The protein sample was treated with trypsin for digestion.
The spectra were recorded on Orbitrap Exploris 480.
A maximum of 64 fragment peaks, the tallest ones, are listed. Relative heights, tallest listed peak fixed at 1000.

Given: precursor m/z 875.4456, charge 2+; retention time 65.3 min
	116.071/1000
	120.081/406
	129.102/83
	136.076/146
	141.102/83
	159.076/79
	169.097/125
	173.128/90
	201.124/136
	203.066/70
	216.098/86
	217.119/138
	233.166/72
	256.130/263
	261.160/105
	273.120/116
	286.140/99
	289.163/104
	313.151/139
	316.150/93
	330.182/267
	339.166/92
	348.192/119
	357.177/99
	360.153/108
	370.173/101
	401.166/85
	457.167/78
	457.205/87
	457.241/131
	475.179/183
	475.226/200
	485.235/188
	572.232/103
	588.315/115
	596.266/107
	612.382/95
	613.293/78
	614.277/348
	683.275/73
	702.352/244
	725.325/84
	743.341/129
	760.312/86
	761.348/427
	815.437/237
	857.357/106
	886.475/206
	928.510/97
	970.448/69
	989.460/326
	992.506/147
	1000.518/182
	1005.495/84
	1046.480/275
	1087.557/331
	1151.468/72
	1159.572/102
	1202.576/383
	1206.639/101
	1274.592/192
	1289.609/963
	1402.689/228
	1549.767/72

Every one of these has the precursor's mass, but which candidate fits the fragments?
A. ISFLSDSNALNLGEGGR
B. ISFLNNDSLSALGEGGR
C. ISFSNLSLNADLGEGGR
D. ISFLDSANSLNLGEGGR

Result: A, ISFLSDSNALNLGEGGR.

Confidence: very strong
Ions assigned: y13 = 1289.609 | immonium F = 120.081 | y12 = 1202.576 | y11 = 1087.557 | b3-H2O = 330.182 | y7 = 702.352 | y8 = 815.437 | y14 = 1402.689 | y9 = 886.475 | y5 = 475.226 | y10 = 1000.518 | b2 = 201.124 | b3 = 348.192 | int(SNA) = 273.120 | y6 = 588.315 | y3 = 289.163 | int(LGEG) = 357.177 | int(LSD) = 316.150 | a2 = 173.128 | y15 = 1549.767